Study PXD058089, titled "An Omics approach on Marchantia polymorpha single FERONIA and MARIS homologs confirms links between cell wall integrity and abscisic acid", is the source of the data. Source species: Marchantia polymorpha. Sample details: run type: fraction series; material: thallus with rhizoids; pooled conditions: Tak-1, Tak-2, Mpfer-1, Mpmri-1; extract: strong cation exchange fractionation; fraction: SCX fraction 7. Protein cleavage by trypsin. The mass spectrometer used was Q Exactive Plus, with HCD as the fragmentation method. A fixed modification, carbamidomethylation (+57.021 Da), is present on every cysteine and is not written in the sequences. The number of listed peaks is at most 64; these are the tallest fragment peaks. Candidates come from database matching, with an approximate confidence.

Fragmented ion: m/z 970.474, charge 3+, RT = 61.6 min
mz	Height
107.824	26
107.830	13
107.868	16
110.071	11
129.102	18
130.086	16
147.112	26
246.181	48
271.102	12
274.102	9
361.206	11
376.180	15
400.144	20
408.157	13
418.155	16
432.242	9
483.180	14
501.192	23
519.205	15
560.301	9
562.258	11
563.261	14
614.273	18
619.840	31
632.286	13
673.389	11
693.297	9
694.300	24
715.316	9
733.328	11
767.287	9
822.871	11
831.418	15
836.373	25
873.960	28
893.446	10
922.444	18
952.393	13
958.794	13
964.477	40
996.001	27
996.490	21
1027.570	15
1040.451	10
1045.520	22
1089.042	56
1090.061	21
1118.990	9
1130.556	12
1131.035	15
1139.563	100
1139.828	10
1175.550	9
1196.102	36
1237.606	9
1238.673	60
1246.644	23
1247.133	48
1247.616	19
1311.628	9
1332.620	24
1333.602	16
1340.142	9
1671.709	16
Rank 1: SGSGETLTSVEDKNEHPNGPTVLQADVK
Confidence: 0.99
Theoretical neutral mass: 2908.4050 Da; Cleavages seen: 16 of 27; Taxon: Marchantia polymorpha; Neutral mass: 2908.400 Da; Order not fixed by the main ion series: S1-S3, G4-E5, E11-D12, K13-H16, P17-N18, G19-V22
What each peak is:
| m/z | ion |
|---|---|
| 1139.563 | y21++ |
| 1238.673 | y12 |
| 1089.042 | y20++ |
| 246.181 | y2 |
| 964.477 | precursor-H2O+++ |
| 1196.102 | y22++ |
| 619.840 | y12++ |
| 873.960 | y16++ |
| 996.001 | y18++ |
| 147.112 | y1 |
| 836.373 | b16++ |
| 1332.620 | b26++ |
| 501.192 | b6-H2O |
| 1246.644 | y23++ |
| 1045.520 | y19++ |
| 400.144 | b5-H2O |
| 129.102 | y1-H2O |
| 614.273 | b7-H2O |
| 418.155 | b5 |
| 130.086 | y1-NH3 |
| 1027.570 | y10 |
| 519.205 | b6 |
| 1131.035 | y21-NH3++ |
| 632.286 | b7 |
| 271.102 | b4-H2O |
| 1130.556 | y21-H2O++ |
| 361.206 | y3 |
| 110.071 | imm(H) |
| 733.328 | b8 |
| 673.389 | y6 |
| 893.446 | y25+++ |
| 432.242 | y4 |
| 1237.606 | y23-H2O++ |
| 274.102 | int SGE |
| 715.316 | b8-H2O |
| 560.301 | y5 |
| 1175.550 | b23++ |